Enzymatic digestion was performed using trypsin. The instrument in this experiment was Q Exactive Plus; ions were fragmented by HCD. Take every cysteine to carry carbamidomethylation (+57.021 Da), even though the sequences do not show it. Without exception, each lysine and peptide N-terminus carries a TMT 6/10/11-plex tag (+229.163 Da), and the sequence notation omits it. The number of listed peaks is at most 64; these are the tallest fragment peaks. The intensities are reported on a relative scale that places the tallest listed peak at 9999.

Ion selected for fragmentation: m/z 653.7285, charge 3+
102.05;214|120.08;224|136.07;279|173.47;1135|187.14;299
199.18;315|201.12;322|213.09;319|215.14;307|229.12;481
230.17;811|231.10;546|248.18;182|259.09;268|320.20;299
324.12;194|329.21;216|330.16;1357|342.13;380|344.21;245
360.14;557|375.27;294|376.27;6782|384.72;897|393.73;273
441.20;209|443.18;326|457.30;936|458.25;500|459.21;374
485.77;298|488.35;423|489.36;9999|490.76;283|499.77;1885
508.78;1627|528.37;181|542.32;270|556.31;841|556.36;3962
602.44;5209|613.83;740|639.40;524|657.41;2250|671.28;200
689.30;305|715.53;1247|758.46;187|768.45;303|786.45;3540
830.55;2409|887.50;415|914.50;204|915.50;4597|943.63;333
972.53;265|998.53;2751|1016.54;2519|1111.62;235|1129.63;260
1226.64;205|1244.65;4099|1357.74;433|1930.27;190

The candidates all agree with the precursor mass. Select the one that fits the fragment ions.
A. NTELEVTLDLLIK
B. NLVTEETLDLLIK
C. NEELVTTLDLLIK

Select B (NLVTEETLDLLIK). Looking at matched b and y ions, we get 12 for A, 16 for B and 12 for C.

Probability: 0.99
What each peak is:
- 102.05: imm. E
- 187.14: internal TL-CO
- 201.12: internal VT
- 213.09: internal TE-H2O
- 215.14: internal TL
- 229.12: internal LD
- 230.17: whole tag
- 231.10: internal TE
- 259.09: internal EE
- 330.16: internal VTE
- 342.13: internal TEE-H2O
- 344.21: b1
- 360.14: internal TEE
- 376.27: y1
- 457.30: b2
- 459.21: internal VTEE
- 489.36: y2
- 528.37: a3
- 556.36: b3
- 602.44: y3
- 639.40: b4-H2O
- 657.41: b4
- 715.53: y4
- 758.46: a5
- 768.45: b5-H2O
- 786.45: b5
- 830.55: y5
- 887.50: a6
- 915.50: b6
- 943.63: y6
- 998.53: b7-H2O
- 1016.54: b7
- 1111.62: b8-H2O
- 1129.63: b8
- 1226.64: b9-H2O
- 1244.65: b9
- 1357.74: b10